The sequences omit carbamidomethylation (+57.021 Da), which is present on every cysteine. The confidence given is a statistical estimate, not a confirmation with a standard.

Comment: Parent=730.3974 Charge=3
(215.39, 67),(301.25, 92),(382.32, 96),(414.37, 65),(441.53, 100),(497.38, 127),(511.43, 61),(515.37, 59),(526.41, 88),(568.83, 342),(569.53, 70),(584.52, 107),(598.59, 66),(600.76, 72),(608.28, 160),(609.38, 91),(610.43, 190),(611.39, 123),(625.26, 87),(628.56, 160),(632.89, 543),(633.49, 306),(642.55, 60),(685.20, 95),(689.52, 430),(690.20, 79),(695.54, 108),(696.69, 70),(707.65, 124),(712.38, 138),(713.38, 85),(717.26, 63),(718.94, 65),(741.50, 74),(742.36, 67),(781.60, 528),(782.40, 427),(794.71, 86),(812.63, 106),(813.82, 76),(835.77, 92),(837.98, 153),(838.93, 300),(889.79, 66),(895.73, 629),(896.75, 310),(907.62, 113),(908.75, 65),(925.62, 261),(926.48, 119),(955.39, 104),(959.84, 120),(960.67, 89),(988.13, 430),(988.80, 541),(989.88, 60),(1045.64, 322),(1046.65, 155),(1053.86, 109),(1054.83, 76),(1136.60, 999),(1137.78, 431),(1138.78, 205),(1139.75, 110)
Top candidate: VDGQDLLALKPGFNIWFQK
Match probability: 0.99
Mods: none
Chemical formula: C104H157N25O27
Bond coverage: 11 of 18
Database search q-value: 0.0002
Fragment assignments:
(215.39, 67) (b2),(301.25, 92) (unassigned),(382.32, 96) (b4-H2O),(414.37, 65) (unassigned),(441.53, 100) (unassigned),(497.38, 127) (b5-H2O),(511.43, 61) (unassigned),(515.37, 59) (b5),(526.41, 88) (unassigned),(568.83, 342) (y9++),(569.53, 70) (unassigned),(584.52, 107) (unassigned),(598.59, 66) (unassigned),(600.76, 72) (unassigned),(608.28, 160) (y4),(609.38, 91) (unassigned),(610.43, 190) (b6-H2O),(611.39, 123) (unassigned),(625.26, 87) (unassigned),(628.56, 160) (unassigned),(632.89, 543) (y10++),(633.49, 306) (unassigned),(642.55, 60) (unassigned),(685.20, 95) (unassigned),(689.52, 430) (y11++),(690.20, 79) (unassigned),(695.54, 108) (unassigned),(696.69, 70) (unassigned),(707.65, 124) (unassigned),(712.38, 138) (unassigned),(713.38, 85) (unassigned),(717.26, 63) (unassigned),(718.94, 65) (unassigned),(741.50, 74) (b7),(742.36, 67) (unassigned),(781.60, 528) (y13++),(782.40, 427) (unassigned),(794.71, 86) (unassigned),(812.63, 106) (b8),(813.82, 76) (unassigned),(835.77, 92) (unassigned),(837.98, 153) (y14++),(838.93, 300) (unassigned),(889.79, 66) (unassigned),(895.73, 629) (y15++),(896.75, 310) (unassigned),(907.62, 113) (b9-H2O),(908.75, 65) (b9-H2O M+1),(925.62, 261) (b9),(926.48, 119) (b9 M+1),(955.39, 104) (unassigned),(959.84, 120) (y16++),(960.67, 89) (unassigned),(988.13, 430) (y17++),(988.80, 541) (unassigned),(989.88, 60) (unassigned),(1045.64, 322) (y18++),(1046.65, 155) (unassigned),(1053.86, 109) (unassigned),(1054.83, 76) (unassigned),(1136.60, 999) (y9),(1137.78, 431) (y9 M+1),(1138.78, 205) (unassigned),(1139.75, 110) (unassigned)

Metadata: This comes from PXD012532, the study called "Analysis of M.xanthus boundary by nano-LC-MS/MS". The biological material was derived from Myxococcus xanthus DK 1622. Recorded for this sample: strain: DK1622; material: colony cells from interaction zone; medium: CTT agar (1.5%); pairing: wild type with wild type (non-boundary); genotype: wild type. Digest: trypsin. Fragment spectra were generated by CID and measured on LTQ Orbitrap Velos. Fragments were measured at unit resolution, so match them within 0.5 m/z.